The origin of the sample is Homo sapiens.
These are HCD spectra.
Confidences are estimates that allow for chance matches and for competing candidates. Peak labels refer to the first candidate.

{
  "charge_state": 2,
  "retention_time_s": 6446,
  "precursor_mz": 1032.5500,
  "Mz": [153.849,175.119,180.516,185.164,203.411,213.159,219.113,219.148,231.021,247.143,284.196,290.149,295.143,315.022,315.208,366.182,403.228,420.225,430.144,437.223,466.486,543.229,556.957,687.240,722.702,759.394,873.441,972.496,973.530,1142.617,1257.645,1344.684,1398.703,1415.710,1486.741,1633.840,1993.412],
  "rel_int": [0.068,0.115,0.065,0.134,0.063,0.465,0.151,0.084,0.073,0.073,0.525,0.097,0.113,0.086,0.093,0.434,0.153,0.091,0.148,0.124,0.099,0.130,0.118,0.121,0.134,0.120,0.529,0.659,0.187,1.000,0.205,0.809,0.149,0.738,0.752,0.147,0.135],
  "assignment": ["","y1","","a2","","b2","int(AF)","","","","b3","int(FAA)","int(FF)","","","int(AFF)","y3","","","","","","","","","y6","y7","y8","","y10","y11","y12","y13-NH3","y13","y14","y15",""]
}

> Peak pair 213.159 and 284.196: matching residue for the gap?
For a gap of 71.037, the match is alanine (A), with residue mass 71.037.

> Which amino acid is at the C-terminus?
It is arginine (R).

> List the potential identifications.
* VLAFFAASDGIVNENLVER (firm, 99%)

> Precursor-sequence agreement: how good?
Error in ppm: +8.1 (calculated m/z 1032.5417).

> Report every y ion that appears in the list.
y1, y3, y6, y7, y8, y10, y11, y12, y13, y14 and y15.

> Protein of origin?
Ribonucleoside-diphosphate reductase subunit M2 (RRM2, P31350), residues 130 to 148.